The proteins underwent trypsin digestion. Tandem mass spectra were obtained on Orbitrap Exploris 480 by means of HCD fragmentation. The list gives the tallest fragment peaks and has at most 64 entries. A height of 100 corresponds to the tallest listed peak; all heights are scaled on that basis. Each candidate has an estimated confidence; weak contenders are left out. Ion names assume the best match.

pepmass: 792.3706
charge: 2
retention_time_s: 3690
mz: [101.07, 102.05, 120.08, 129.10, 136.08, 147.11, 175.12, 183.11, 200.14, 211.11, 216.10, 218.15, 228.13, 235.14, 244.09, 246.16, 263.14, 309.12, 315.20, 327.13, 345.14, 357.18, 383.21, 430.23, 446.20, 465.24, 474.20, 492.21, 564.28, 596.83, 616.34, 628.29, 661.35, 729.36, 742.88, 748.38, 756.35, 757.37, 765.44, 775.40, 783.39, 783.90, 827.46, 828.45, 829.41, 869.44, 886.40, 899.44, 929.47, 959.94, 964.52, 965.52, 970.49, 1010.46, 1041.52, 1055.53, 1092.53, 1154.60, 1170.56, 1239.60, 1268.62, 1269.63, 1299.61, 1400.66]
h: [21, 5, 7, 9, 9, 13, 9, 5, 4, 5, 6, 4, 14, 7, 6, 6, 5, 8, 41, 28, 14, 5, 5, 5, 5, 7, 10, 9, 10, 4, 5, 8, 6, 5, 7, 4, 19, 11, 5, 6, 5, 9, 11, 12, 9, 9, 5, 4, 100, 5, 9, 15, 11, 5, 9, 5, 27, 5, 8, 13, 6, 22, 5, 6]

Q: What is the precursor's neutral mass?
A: From (m/z − 1.00728) × 2 we get 1582.727 Da.

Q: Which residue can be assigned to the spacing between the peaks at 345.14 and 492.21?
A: The interval measures 147.07 and matches phenylalanine (F), residue mass 147.07.

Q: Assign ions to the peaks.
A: y1 = 175.12, y2 = 246.16, y5 = 616.34, y8 = 929.47, y8++ = 465.24, y9 = 1092.53, y10 = 1239.60, b3 = 345.14, b4 = 492.21, b3-H2O = 327.13, b4-H2O = 474.20, a1 = 102.05, imm. Q = 101.07, imm. F = 120.08, imm. Y = 136.08

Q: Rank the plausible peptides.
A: ESQFYPTDEQLAR (confidence 0.99)
Probably mixed in: LNETFNQETEEATLQNMHAR, charge 3, m/z 792.70; its peaks: b2 = 228.13, b3 = 357.18, y3 = 383.21, y5 = 628.29, y6 = 756.35, y7 = 869.44, y8 = 970.49, y9 = 1041.52, y10 = 1170.56, y11 = 1299.61, y12 = 1400.66